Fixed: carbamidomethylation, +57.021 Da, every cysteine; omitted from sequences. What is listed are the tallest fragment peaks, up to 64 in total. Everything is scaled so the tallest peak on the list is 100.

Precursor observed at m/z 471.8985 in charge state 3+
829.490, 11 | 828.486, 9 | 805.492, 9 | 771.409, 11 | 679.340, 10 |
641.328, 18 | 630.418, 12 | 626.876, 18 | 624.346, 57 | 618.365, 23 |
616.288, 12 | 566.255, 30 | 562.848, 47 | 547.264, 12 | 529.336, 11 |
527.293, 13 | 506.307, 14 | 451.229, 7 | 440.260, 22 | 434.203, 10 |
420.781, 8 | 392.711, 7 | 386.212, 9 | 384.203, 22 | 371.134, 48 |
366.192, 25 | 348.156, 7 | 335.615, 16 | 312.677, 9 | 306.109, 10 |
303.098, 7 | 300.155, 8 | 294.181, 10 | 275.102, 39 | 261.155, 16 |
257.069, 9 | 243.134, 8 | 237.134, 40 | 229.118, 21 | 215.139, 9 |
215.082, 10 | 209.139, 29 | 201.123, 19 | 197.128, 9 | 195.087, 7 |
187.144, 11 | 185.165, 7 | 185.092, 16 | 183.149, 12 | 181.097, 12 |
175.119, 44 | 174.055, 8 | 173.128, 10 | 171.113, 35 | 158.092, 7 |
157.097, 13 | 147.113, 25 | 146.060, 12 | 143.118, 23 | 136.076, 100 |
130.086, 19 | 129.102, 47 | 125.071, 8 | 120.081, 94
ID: HVFYSTIDW(+3.99)NK [0.90]
Theoretical neutral mass: 1412.6725 Da; Precursor error: +0.9 ppm; Matched intensity: 40%; Cleavages seen: 8 of 10; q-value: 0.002; Protein match: Ribosomal protein S6 kinase alpha-1 (RPS6KA1, Q15418); Location: 318-328; Taxon: Homo sapiens; Precursor neutral mass: 1412.674 Da; Stretches of unproven order: H1-V2, S5-T6
Fragment ions:
immonium Y	136.076
immonium F	120.081
y1-H2O	129.102
b2	237.134
y4	566.255
a2	209.139
y1	147.113
b3-H2O	366.192
b3	384.203
y1-NH3	130.086
y2	261.155
b5-H2O	616.288
b4	547.264
y5	679.340
y3-NH3	434.203
y3	451.229

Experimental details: Sample: Homo sapiens. Experimental condition: strain: MOLM-14; material: cells; genotype: NRAS G12C; extract: multiplexed kinase inhibitor bead enrichment. Enzyme: trypsin. Acquisition: HCD on Q Exactive HF.